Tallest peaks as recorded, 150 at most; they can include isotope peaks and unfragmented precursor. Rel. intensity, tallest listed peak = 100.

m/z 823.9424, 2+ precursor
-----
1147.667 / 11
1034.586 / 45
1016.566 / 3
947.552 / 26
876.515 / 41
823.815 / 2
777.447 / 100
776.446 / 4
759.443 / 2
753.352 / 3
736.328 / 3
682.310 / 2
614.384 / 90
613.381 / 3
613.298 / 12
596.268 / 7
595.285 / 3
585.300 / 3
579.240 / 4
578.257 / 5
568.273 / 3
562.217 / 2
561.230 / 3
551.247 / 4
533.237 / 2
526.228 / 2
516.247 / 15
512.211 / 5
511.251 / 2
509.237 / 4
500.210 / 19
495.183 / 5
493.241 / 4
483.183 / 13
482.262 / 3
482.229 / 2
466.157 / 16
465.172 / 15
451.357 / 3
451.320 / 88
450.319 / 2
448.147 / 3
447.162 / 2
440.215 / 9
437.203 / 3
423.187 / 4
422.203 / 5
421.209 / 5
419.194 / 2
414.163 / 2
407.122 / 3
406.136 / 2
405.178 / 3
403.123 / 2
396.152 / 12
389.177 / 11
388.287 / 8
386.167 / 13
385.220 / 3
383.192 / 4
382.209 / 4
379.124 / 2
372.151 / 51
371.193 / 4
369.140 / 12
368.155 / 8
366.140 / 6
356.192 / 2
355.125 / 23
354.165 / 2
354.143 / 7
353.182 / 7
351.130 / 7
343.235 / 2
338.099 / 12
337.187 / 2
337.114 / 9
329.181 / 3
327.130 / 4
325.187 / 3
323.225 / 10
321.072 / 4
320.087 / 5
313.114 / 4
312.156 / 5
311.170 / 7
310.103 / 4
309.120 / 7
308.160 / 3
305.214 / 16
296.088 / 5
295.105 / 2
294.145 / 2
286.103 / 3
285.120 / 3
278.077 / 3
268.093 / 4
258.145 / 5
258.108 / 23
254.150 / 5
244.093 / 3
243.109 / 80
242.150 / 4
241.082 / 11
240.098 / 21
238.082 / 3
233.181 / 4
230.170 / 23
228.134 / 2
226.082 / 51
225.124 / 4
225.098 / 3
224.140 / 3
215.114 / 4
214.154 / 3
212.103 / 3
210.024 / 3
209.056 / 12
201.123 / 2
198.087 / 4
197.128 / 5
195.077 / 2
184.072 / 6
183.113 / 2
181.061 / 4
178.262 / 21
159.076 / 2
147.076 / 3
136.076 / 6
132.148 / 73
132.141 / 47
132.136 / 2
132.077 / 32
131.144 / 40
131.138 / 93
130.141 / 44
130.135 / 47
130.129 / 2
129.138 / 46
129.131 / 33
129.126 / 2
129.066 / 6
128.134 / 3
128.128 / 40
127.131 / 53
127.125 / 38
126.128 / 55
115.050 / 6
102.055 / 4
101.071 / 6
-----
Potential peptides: {"NQEQLSAVYYK[TMTpro]": "99%"}
Elemental formula: C68[13C]7H116N16[15N]2O23 | Precursor error: +4.0 ppm | Intensity explained: 75% | Bonds covered: 9 of 10 | From protein: Nebulette (Nebl, Q3UU58) | Residues: 82-92 | Order not fixed by the main ion series: N1-Q2
Identified fragments: 451.320 [y1]; 614.384 [y2]; 777.447 [y3]; 876.515 [y4]; 947.552 [y5]; 1034.586 [y6]; 1147.667 [y7]; 243.109 [b2]; 372.151 [b3]; 500.210 [b4]; 613.298 [b5]; 1016.566 [y6-H2O]; 225.098 [b2-H2O]; 226.082 [b2-NH3]; 354.143 [b3-H2O]; 355.125 [b3-NH3]; 483.183 [b4-NH3]; 595.285 [b5-H2O]; 596.268 [b5-NH3]; 682.310 [b6-H2O]; 753.352 [b7-H2O]; 215.114 [a2]; 585.300 [a5]; 159.076 [internal SA]; 183.113 [internal LS-H2O]; 201.123 [internal LS]; 214.154 [internal QL-CO]; 240.098 [internal QE-H2O]; 242.150 [internal QL]; 258.108 [internal QE]; 258.145 [internal SAV]; 311.170 [internal QLS-H2O]; 329.181 [internal QLS]; 353.182 [internal EQL-H2O]; 368.155 [internal QEQ-H2O]; 371.193 [internal EQL]; 386.167 [internal QEQ]; 421.209 [internal SAVY]; 101.071 [imm. Q]; 102.055 [imm. E]; 136.076 [imm. Y]; 305.214 [intact tag]; 126.128 [reporter]; 127.125 [reporter]; 127.131 [reporter]; 128.128 [reporter]; 128.134 [reporter]; 129.126 [reporter]; 129.131 [reporter]; 129.138 [reporter]; 130.129 [reporter]; 130.135 [reporter]; 130.141 [reporter]; 131.138 [reporter]; 131.144 [reporter]; 132.136 [reporter]; 132.141 [reporter]; 132.148 [reporter]

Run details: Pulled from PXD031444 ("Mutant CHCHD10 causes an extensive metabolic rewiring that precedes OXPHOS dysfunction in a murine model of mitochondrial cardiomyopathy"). Species sampled: Mus musculus. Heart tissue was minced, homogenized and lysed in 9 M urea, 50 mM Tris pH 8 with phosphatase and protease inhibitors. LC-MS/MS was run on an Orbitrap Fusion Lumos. Recorded for this sample: material: heart. enzyme=trypsin. Instrument: Orbitrap Fusion Lumos; fragmentation: HCD.